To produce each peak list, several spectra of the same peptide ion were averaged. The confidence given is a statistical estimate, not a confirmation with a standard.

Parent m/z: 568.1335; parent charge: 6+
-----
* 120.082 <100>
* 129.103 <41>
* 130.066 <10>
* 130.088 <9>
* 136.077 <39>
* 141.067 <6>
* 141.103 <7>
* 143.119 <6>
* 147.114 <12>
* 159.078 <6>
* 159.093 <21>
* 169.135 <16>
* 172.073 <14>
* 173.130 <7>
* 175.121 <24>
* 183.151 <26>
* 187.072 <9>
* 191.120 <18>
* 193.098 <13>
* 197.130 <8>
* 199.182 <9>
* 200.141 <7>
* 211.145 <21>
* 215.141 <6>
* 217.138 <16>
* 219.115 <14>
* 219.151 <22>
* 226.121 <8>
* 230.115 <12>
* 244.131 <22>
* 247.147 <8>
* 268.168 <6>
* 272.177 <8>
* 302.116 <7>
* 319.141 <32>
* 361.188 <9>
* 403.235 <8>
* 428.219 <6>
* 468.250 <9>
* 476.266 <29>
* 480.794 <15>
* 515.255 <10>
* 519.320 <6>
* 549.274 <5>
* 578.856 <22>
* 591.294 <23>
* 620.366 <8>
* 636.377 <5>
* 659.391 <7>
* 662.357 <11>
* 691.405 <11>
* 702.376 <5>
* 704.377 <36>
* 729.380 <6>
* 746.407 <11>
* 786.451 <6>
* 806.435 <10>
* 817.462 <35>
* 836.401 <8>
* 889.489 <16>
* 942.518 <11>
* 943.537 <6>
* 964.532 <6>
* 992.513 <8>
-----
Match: GYEIHISDEALKLLSENGYDPVYGARPLKR, probability 0.60 or something else, probability 0.40
Peak labels: {"136.077": "Y immonium", "175.121": "y1", "578.856": "y10^2", "480.794": "y8^2", "193.098": "a2", "746.407": "y13^2", "200.141": "y3-17^2"}

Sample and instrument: In terms of species, the sample is from Escherichia coli. The experiment used HCD for fragmentation.